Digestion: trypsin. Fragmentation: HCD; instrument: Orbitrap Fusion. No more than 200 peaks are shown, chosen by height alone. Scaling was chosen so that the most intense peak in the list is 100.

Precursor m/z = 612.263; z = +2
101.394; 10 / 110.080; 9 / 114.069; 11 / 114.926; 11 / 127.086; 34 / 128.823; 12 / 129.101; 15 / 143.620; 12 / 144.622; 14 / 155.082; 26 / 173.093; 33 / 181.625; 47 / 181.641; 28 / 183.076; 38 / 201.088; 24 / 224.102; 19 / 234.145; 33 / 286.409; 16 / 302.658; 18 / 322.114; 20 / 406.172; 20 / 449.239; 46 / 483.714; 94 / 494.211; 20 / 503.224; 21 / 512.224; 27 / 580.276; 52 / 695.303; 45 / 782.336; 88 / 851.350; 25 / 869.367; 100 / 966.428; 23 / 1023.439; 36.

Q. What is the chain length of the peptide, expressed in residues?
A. 12 residues long.

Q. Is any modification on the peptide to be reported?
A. Negative.

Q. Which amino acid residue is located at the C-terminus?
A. That is lysine (K).

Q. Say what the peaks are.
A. y2 +SK at 234.145 | y4 +SQ at 449.239 | y5 +M at 580.276 | y6 +D at 695.303 | y7 +S at 782.336 | y8 +S at 869.367 | y9 +P at 966.428 | y9^2 at 483.714 | y10 +G at 1023.439 | y10^2 at 512.224 | b2 +EA at 201.088 | y1-18 at 129.101 | y8-18 at 851.350 | y10-18^2 at 503.224 | b2-18 at 183.076 | a2 at 173.093 | internal GP-28 at 127.086 | internal GP at 155.082

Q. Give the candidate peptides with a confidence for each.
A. EAGPSSDMSQSK (confidence 0.99)

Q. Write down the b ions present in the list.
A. b2.

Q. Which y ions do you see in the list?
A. y2, y4, y5, y6, y7, y8, y9 and y10.